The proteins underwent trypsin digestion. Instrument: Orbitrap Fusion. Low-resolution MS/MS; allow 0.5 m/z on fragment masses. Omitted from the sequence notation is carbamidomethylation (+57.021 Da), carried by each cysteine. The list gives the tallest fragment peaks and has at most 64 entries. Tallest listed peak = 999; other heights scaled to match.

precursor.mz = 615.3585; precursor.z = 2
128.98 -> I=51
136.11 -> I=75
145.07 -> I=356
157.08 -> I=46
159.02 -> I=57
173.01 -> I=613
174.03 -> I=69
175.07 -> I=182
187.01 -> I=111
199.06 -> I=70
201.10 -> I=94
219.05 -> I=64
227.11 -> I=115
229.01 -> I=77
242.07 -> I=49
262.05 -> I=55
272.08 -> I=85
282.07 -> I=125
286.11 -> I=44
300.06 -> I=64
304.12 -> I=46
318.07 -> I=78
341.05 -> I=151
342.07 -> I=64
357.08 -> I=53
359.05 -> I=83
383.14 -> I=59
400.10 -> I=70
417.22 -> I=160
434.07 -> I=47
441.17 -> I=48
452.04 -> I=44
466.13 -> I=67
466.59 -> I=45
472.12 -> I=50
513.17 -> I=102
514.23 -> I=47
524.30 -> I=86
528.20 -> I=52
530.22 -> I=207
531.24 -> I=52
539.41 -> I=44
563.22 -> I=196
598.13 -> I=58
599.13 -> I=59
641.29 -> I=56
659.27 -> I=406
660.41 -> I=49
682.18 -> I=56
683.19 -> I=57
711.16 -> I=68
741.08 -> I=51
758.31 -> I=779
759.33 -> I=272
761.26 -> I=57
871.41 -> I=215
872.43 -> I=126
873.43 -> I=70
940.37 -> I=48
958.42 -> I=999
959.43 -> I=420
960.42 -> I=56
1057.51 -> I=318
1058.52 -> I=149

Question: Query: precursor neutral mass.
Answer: The m/z less the proton mass (1.00728), all multiplied by 2, is 1228.702 Da.

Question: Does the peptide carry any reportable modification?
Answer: No modifications to list.

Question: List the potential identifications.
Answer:
* TAVSIVELLER [confident, 99%]

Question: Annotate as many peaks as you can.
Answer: 145.07 a(2); 157.08 y(1)-H2O; 173.01 b(2); 175.07 y(1); 272.08 b(3); 286.11 y(2)-H2O; 304.12 y(2); 341.05 b(4)-H2O; 359.05 b(4); 400.10 y(3)-NH3; 417.22 y(3); 472.12 b(5); 513.17 y(4)-NH3; 514.23 y(4)-NH3 M+1; 530.22 y(4); 531.24 y(4) M+1; 641.29 y(5)-H2O; 659.27 y(5); 660.41 y(5) M+1; 682.18 b(7)-H2O; 758.31 y(6); 759.33 y(6) M+1; 871.41 y(7); 872.43 y(7) M+1; 940.37 y(8)-H2O; 958.42 y(8); 959.43 y(8) M+1; 1057.51 y(9); 1058.52 y(9) M+1